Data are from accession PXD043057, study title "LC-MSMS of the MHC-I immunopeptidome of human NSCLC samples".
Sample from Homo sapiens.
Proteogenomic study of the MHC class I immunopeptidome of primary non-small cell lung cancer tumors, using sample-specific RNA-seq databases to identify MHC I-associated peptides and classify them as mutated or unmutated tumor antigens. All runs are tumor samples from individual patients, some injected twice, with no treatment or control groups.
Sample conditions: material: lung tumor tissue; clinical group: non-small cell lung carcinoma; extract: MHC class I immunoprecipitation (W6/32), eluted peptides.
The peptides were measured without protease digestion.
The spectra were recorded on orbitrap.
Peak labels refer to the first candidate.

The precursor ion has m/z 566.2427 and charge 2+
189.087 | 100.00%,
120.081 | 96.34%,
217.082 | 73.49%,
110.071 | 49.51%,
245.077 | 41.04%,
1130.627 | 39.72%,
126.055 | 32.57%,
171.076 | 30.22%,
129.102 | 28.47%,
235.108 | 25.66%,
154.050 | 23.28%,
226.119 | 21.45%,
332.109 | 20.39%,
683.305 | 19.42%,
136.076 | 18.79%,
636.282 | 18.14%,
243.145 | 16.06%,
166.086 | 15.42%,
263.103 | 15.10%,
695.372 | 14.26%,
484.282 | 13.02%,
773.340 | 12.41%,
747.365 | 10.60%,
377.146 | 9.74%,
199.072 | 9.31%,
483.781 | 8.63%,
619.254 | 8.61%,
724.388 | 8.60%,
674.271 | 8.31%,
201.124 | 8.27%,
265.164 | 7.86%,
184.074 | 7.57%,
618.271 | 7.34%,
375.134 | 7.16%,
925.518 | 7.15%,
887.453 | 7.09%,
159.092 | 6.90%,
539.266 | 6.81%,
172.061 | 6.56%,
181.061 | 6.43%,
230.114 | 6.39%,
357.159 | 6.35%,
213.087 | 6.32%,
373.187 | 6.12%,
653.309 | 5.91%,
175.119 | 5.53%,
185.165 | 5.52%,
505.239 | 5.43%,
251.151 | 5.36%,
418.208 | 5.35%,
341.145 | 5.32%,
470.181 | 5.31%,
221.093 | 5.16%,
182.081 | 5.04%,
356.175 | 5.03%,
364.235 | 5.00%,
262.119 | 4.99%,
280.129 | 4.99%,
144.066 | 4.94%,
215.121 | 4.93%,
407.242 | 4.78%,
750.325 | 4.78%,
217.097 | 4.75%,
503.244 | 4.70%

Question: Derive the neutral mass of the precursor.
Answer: Mass (neutral) 1130.471 Da, computed as (m/z − 1.00728) × 2.

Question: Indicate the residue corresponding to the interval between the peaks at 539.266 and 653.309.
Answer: For a gap of 114.043, the match is asparagine (N), with residue mass 114.043.

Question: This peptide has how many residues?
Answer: Residue count: 9.

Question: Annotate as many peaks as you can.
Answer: 120.081 = F immonium, 166.086 = y1, 189.087 = a2, 199.072 = b2-H2O, 217.082 = b2, 262.119 = y2-H2O, 263.103 = y2-NH3, 280.129 = y2, 332.109 = b3, 377.146 = DFN internal, 505.239 = DFNK internal, 539.266 = y4, 636.282 = y5-NH3, 653.309 = y5

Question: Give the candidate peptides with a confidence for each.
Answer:
1. SEDFNKMNF (99%)

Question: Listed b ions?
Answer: b2 and b3.

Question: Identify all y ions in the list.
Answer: y1, y2, y4 and y5.